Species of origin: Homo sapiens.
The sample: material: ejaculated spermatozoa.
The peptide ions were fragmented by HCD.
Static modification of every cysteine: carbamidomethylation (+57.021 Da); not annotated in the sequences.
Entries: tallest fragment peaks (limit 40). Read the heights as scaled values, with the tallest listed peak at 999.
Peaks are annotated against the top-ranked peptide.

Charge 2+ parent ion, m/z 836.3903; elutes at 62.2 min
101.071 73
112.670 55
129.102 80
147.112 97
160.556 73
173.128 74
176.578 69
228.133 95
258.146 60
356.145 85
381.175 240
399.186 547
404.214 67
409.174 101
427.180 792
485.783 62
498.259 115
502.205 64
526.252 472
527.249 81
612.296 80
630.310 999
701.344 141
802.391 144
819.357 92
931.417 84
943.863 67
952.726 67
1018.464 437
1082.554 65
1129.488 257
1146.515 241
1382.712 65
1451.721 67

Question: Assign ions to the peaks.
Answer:
  147.112 y1
  404.214 y3
  630.310 y5
  701.344 y6
  802.391 y7
  1018.464 y9
  1146.515 y10
  427.180 b4
  526.252 b5
  129.102 y1-H2O
  258.146 y2-NH3
  612.296 y5-H2O
  1129.488 y10-NH3
  409.174 b4-H2O
  399.186 a4
  228.133 internal VQ
  356.145 internal PEE
  101.071 imm Q

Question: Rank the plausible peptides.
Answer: {"(pyro)-QDSLVQSETAPEEQK": 0.99}

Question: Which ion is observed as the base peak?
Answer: m/z 630.310 is due to y5, that is, the last 5 residues (PEEQK), charge 1+.

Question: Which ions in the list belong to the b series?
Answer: b4 and b5.

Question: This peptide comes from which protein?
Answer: Leucine-rich repeat-containing protein 37B (LRRC37B, Q96QE4), residues 499 to 513.